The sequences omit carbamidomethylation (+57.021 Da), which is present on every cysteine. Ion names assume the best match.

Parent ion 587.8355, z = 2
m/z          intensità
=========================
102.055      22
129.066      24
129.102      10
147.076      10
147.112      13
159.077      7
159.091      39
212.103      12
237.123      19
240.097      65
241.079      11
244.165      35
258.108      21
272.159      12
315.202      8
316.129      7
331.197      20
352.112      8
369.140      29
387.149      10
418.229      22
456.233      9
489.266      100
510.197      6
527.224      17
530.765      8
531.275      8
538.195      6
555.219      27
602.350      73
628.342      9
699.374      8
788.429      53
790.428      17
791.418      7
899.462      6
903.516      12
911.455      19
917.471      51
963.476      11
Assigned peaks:
- y1, 147.112
- y7, 790.428
- y8, 903.516
- b2, 159.077
- b3, 272.159
- y1-H2O, 129.102
- a3, 244.165
Potential peptides:
1. TGLIDKIDTAK 90%
Share of listed intensity explained: 13%
Protein: Solute-binding component of ABC transporter (RL3878, Q1MCG3)
Protein positions: 93-103
Stretches of unproven order: T1-G2, D5-A10
Looks chimeric with: EQEWIASSPK, 2+, precursor 587.79. Ions: b2 258.108, y3 331.197, b3 387.149, y4 418.229, y5 489.266, y6 602.350, y7 788.429, y8 917.471

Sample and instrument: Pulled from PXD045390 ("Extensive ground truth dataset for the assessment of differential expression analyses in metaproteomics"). Proteolysis was carried out with trypsin. Spectra were acquired by HCD fragmentation; the instrument was Orbitrap Exploris 480.